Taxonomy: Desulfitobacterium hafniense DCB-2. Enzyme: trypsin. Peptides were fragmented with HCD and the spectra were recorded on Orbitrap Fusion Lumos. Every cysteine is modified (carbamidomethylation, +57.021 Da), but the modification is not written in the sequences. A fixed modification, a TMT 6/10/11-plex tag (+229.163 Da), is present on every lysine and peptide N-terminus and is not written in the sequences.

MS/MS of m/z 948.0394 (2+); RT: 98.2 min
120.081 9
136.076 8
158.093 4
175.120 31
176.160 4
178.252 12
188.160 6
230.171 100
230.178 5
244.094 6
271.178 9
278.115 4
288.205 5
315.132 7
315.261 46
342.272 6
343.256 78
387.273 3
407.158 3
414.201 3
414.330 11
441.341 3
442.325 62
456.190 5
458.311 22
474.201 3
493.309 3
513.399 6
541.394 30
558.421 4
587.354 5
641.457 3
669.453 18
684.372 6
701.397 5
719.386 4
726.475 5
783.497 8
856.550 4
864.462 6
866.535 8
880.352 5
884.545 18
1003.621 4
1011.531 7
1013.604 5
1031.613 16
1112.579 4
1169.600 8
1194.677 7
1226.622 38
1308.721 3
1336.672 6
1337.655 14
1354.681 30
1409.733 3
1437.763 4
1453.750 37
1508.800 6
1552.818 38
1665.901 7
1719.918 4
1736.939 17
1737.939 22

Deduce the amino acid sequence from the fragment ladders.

Precursor m/z 948.0394 at 2+ works out to 1894.064 Da neutral mass.

y ladder, starting at 19.018 for water plus a proton, read from the C-terminus:
y1 175.120: +156.102 = R
y2 288.205: +113.085 = L/I
y3 387.273: +99.068 = V
y4 458.311: +71.038 = A
y5 587.354: +129.043 = E
y6 701.397: +114.043 = N
y7 864.462: +163.065 = Y
y8 1011.531: +147.069 = F
y9 1112.579: +101.048 = T
y10 1169.600: +57.021 = G
y11 1226.622: +57.022 = G
y12 1354.681: +128.059 = Q
y13 1453.750: +99.069 = V
y14 1552.818: +99.068 = V
From the final y ion to the full peptide (MH+): 342.25 = L/I with the terminal +229.16

The b series goes from the N-terminus, and its starting value is a proton (1.007):
b1 343.256: +342.249 = L/I with the terminal +229.16
b2 442.325: +99.069 = V
b3 541.394: +99.069 = V
b4 669.453: +128.059 = Q
b5 726.475: +57.022 = G
b6 783.497: +57.022 = G
b7 884.545: +101.048 = T
b8 1031.613: +147.068 = F
b9 1194.677: +163.064 = Y
b10 1308.721: +114.044 = N
b11 1437.763: +129.042 = E
b12 1508.800: +71.037 = A
Last b ion to MH+ minus water: 368.26 = an unread stretch

It matches IVVQGGTFYNEAVLR, which is 1894.052 Da by calculation. Telling L from I takes more than these masses.

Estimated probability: 99%
Fragment assignments: imm(F) (120.081) | imm(Y) (136.076) | y1-17 (158.093) | y1 (175.120) | tag ion (230.171) | internal NE (244.094) | y2-17 (271.178) | internal YN (278.115) | y2 (288.205) | internal NEA (315.132) | a1 (315.261) | b1 (343.256) | y3 (387.273) | internal YNE (407.158) | internal NEAV (414.201) | a2 (414.330) | b2 (442.325) | y4 (458.311) | a3 (513.399) | b3 (541.394) | y5 (587.354) | a4 (641.457) | b4 (669.453) | y6-17 (684.372) | y6 (701.397) | b5 (726.475) | b6 (783.497) | a7 (856.550) | y7 (864.462) | b7-18 (866.535) | b7 (884.545) | a8 (1003.621) | y8 (1011.531) | b8-18 (1013.604) | b8 (1031.613) | y9 (1112.579) | y10 (1169.600) | b9 (1194.677) | y11 (1226.622) | b10 (1308.721) | y12-18 (1336.672) | y12-17 (1337.655) | y12 (1354.681) | b11 (1437.763) | y13 (1453.750) | b12 (1508.800) | y14 (1552.818)